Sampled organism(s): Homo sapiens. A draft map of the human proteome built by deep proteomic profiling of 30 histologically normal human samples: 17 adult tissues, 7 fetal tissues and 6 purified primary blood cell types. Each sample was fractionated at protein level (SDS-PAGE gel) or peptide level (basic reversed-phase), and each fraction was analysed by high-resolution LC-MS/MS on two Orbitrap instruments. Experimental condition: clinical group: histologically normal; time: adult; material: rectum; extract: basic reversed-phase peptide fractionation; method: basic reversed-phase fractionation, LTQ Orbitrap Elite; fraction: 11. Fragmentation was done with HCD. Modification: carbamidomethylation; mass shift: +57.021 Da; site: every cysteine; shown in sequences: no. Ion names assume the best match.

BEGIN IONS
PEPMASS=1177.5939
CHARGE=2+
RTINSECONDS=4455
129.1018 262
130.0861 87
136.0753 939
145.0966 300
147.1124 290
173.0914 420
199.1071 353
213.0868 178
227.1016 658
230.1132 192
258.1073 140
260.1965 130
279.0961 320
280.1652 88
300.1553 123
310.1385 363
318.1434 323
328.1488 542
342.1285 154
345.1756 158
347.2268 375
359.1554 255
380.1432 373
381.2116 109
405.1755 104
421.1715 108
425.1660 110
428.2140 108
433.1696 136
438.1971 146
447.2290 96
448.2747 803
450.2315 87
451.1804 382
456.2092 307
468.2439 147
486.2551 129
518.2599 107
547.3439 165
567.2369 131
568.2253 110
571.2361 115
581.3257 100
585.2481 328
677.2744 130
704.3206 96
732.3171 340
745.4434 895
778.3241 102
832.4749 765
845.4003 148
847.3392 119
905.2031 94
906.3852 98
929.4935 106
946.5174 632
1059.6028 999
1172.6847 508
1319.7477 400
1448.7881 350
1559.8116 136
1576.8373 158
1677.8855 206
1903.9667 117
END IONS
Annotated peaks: 147.1124 is y1 | 260.1965 is y2 | 347.2268 is y3 | 448.2747 is y4 | 547.3439 is y5 | 745.4434 is y7 | 832.4749 is y8 | 946.5174 is y9 | 1059.6028 is y10 | 1172.6847 is y11 | 1319.7477 is y12 | 1448.7881 is y13 | 1576.8373 is y14 | 1677.8855 is y15 | 173.0914 is b2 | 451.1804 is b4 | 677.2744 is b6 | 778.3241 is b7 | 906.3852 is b8 | 129.1018 is y1-H2O | 130.0861 is y1-NH3 | 929.4935 is y9-NH3 | 1559.8116 is y14-NH3 | 318.1434 is b3-H2O | 433.1696 is b4-H2O | 145.0966 is a2 | 199.1071 is int(PT) | 213.0868 is int(DP) | 227.1016 is int(PE) | 230.1132 is int(TQ) | 258.1073 is int(QE) | 279.0961 is int(YD) | 310.1385 is int(PET-H2O) | 328.1488 is int(PET) | 342.1285 is int(DPE) | 359.1554 is int(ETQ) | 380.1432 is int(TYD) | 405.1755 is int(QEF) | 456.2092 is int(PETQ) | 486.2551 is int(PTVTS) | 518.2599 is int(QEFI) | 585.2481 is int(PETQE) | 732.3171 is int(PETQEF) | 136.0753 is imm Y
Proposed peptide: ATYDPETQEFILNSPTVTSIK [0.99]
Mods: none; Calculated monoisotopic mass: 2353.1689 Da; Mass error: +1.8 ppm; Share of listed intensity explained: 87%; Protein's organism: Homo sapiens